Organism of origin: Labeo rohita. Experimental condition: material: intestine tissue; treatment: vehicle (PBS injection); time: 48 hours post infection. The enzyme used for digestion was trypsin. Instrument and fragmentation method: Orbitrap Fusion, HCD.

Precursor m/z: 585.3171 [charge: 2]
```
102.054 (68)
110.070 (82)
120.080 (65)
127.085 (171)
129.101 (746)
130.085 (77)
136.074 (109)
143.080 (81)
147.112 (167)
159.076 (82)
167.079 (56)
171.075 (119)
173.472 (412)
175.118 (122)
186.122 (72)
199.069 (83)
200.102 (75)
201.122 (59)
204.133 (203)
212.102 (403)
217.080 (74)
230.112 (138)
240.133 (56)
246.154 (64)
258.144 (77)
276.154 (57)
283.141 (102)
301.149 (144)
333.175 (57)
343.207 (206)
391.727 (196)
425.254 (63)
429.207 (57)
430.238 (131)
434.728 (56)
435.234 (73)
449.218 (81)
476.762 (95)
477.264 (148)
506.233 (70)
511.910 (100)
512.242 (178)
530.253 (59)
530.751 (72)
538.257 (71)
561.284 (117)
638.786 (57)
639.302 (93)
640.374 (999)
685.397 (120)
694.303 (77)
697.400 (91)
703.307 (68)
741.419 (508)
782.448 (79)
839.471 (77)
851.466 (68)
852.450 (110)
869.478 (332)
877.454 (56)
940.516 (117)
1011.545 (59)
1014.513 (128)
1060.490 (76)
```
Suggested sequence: ASAAQTPLSPAR (confidence 0.99)
Modifications: none
Chemical formula: C49H84N16O17
Monoisotopic mass: 1168.6200 Da
Mass error: -0.3 ppm
Intensity explained: 46%
Neutral mass: 1168.620 Da
What each peak is: {"143.080": "AA internal", "159.076": "b2", "175.118": "y1", "200.102": "AQ internal", "201.122": "LS internal", "212.102": "b3-H2O", "230.112": "b3", "246.154": "y2", "283.141": "b4-H2O", "301.149": "b4", "343.207": "y3", "429.207": "b5", "430.238": "y4", "512.242": "b6-H2O", "530.253": "b6", "640.374": "y6", "741.419": "y7", "851.466": "y8-H2O", "852.450": "y8-NH3", "869.478": "y8", "940.516": "y9", "1011.545": "y10"}